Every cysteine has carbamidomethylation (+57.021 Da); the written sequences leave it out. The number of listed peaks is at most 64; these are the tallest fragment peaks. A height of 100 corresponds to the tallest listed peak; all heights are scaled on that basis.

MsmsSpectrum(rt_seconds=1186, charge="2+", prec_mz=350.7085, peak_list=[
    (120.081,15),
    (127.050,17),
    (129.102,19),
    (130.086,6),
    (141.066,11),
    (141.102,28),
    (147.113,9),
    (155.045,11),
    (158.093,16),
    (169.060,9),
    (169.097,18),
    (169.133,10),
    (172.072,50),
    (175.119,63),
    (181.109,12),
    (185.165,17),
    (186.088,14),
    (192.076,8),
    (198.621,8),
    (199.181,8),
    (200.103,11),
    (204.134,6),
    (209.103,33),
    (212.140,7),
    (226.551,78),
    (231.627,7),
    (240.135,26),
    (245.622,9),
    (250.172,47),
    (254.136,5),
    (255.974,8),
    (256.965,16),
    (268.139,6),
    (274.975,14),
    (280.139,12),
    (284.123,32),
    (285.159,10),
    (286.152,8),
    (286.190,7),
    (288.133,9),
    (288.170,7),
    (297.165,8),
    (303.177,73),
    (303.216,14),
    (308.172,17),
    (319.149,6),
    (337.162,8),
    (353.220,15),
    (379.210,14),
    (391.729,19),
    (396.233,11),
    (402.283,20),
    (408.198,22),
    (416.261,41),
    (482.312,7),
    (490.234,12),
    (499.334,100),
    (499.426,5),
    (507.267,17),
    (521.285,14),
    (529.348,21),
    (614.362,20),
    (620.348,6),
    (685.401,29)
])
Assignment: GNLIGAR
Posterior probability: 85%
Close rivals: another sequence or form 15%
Chemical formula: C29H53N11O9
Mass error: -0.5 ppm
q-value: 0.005
Residues whose order the peaks leave open: G1-N2, G5-A6
Fragment ions:
- b2-NH3, 155.045
- y1-NH3, 158.093
- b2, 172.072
- y1, 175.119
- b3, 285.159
- y3-NH3, 286.152
- y3, 303.177
- y4, 416.261
- y5, 529.348

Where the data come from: Taxon: Fomitopsis pinicola. enzyme=trypsin. The instrument in this experiment was Orbitrap Exploris 480.